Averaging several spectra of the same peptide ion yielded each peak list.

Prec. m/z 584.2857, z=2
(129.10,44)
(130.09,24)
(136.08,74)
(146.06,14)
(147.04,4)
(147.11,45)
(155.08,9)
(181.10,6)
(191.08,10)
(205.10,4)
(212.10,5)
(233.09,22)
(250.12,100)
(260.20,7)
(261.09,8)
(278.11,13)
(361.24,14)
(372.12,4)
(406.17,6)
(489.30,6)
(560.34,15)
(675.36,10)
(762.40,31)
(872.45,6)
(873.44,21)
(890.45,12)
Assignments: y1 (147.11), y2 (260.20), y3 (361.24), y4 (489.30), y5 (560.34), y6 (675.36), y7 (762.40), y8 (890.45), b2 (278.11), b3 (406.17), y1-H2O (129.10), y1-NH3 (130.09), y8-H2O (872.45), y8-NH3 (873.44), b2-NH3 (261.09), a2 (250.12), immonium Y (136.08)
Top candidate: NYQSN[Deamidated]AQTIK [confident, 99%]
Modified residues: deamidation on N5; Calculated monoisotopic mass: 1166.5568 Da; Residues the ladder does not order: N1-Y2

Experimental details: Origin (species): Escherichia coli. Fragmentation was done with HCD.